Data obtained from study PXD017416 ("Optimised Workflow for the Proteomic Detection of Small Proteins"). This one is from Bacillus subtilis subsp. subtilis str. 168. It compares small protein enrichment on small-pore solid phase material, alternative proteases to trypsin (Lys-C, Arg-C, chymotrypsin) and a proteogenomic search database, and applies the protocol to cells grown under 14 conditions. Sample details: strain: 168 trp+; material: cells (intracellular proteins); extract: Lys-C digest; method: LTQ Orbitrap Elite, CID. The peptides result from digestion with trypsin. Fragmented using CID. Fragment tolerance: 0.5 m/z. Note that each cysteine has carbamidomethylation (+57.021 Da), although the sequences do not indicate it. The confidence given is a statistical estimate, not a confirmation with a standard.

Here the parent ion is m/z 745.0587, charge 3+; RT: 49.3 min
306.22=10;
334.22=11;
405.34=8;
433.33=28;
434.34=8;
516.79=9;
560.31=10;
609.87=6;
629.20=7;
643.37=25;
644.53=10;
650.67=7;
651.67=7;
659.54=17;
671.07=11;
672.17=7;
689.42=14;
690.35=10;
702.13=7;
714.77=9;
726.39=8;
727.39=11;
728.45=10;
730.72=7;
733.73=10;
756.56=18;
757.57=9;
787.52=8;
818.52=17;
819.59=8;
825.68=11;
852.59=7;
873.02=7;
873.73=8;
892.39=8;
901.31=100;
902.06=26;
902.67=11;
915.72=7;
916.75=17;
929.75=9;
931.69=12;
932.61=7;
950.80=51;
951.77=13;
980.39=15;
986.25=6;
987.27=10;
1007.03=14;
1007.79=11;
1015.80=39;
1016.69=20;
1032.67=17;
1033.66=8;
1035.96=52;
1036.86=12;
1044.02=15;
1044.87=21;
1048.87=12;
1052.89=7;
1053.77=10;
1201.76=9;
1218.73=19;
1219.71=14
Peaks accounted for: {"a3": 306.22, "b3": 334.22, "a4": 405.34, "b4": 433.33, "b4 M+1": 434.34, "y5": 560.31, "y11²⁺": 609.87, "y12-H2O²⁺": 650.67, "y12²⁺": 659.54, "y6": 689.42, "b7": 756.56, "b7 M+1": 757.57, "y7": 818.52, "y7 M+1": 819.59, "y15²⁺": 852.59, "y16²⁺": 901.31, "b16²⁺": 915.72, "b8": 916.75, "y8": 931.69, "y8 M+1": 932.61, "y17²⁺": 950.80, "b17²⁺": 980.39, "b18²⁺": 1015.80, "y9": 1032.67, "y9 M+1": 1033.66, "y19²⁺": 1035.96, "b19²⁺": 1044.02, "b11": 1201.76, "y11": 1218.73, "y11 M+1": 1219.71}
Peptide call: (+26.02)-HGIVPIICVGETLEEREAGK (85%)
Calculated mass: 2232.1573 Da
Explained intensity: 60%
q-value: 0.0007
Protein match: Triosephosphate isomerase (tpiA, P27876)
Residues: 119-138